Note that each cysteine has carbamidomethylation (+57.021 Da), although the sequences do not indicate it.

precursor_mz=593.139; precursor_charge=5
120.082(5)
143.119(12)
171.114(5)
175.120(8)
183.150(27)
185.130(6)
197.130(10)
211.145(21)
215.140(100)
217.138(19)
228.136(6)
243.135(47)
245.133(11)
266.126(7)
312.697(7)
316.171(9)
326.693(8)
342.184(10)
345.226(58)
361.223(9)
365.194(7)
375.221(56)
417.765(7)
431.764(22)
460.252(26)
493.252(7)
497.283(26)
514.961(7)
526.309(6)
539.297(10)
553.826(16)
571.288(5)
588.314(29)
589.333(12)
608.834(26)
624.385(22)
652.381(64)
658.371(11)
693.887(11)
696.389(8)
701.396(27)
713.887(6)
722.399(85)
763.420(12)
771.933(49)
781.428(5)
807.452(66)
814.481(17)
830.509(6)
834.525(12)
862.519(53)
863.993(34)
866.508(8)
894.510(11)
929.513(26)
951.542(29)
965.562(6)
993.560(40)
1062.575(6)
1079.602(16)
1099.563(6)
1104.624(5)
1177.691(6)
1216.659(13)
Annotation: internal AV-CO 143.119; internal AV 171.114; y1 175.120; internal IP-CO 183.150; internal LA 185.130; internal IP 211.145; a2 215.140; internal IM-CO 217.138; internal AVG 228.136; b2 243.135; internal IM 245.133; internal HQ 266.126; internal MLA 316.171; internal PIM 342.184; y3 345.226; internal VHQ 365.194; y4 460.252; y14^3 514.961; internal PIMLA 526.309; internal PTRPS 539.297; y5-NH3 571.288; y5 588.314; y10^2 608.834; internal PTRPSI 652.381; y11^2 658.371; y12^2 693.887; y6 701.396; y13-NH3^2 713.887; y13^2 722.399; b7-H2O 763.420; y14^2 771.933; b7 781.428; y15^2 807.452; y7 814.481; y16^2 863.993; a8 866.508; b8 894.510; y17^2 929.513; y8 951.542; y9-NH3 1062.575; y9 1079.602; y10 1216.659
Call: LEPTRPSIPIMLAVGAVHQHLIQN(deam)GLR
Confidence: firm, 99%
Other possibilities: -
Formula: C132H221N39O36S
Intensity explained: 73%
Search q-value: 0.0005

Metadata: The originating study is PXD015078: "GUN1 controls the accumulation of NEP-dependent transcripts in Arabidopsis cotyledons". Taxonomy: Arabidopsis thaliana. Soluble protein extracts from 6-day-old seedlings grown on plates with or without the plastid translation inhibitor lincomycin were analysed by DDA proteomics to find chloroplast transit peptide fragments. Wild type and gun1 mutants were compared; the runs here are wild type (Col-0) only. Proteins were digested with trypsin. MS instrument: Q Exactive.